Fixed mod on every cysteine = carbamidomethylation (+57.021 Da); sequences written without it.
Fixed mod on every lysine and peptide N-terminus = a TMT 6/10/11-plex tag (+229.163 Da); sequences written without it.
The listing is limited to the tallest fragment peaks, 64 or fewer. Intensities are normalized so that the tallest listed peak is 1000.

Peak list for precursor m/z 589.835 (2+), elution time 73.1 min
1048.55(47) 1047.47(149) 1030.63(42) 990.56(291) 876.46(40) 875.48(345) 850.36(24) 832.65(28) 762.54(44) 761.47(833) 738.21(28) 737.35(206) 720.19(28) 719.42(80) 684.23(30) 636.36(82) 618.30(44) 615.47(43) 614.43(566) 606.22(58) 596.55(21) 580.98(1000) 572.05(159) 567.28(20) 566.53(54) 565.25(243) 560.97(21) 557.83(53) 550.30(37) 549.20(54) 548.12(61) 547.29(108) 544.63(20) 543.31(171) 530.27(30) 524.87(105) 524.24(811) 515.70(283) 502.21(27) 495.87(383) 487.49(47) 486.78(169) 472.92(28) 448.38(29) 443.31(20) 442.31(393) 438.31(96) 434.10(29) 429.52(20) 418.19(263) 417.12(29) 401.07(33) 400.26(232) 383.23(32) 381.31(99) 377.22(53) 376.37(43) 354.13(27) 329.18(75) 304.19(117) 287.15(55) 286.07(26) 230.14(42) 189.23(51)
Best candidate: VITAFNDGL
Reliability: 99%
Mods: only the fixed ones | Formula: C51[13C]4H88N11[15N]O16 | Calculated mass: 1177.6546 Da | Share of listed intensity explained: 65% | Backbone bonds with an ion: 8 of 8 | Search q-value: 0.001 | Measured neutral mass: 1177.655 Da | Termini: one end was not made by the enzyme | Order taken from the database: none
Assignments: 189.23 = y2 | 286.07 = y3-H2O | 287.15 = y3-NH3 | 304.19 = y3 | 329.18 = b1 | 400.26 = y4-H2O | 418.19 = y4 | 442.31 = b2 | 443.31 = b2 isotope | 543.31 = b3 | 547.29 = y5-H2O | 565.25 = y5 | 580.98 = p-H2O++ | 614.43 = b4 | 615.47 = b4 isotope | 618.30 = y6-H2O | 636.36 = y6 | 719.42 = y7-H2O | 737.35 = y7 | 738.21 = y7 isotope | 761.47 = b5 | 762.54 = b5 isotope | 850.36 = y8 | 875.48 = b6 | 876.46 = b6 isotope | 990.56 = b7 | 1030.63 = b8-NH3 | 1047.47 = b8 | 1048.55 = b8 isotope

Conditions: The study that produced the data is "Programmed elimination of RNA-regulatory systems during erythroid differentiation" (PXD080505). Organisms in this study: Homo sapiens and Mus musculus. Proteins were cut into peptides with trypsin. Fragmentation type: CID. Fragment m/z values are accurate only to about 0.5.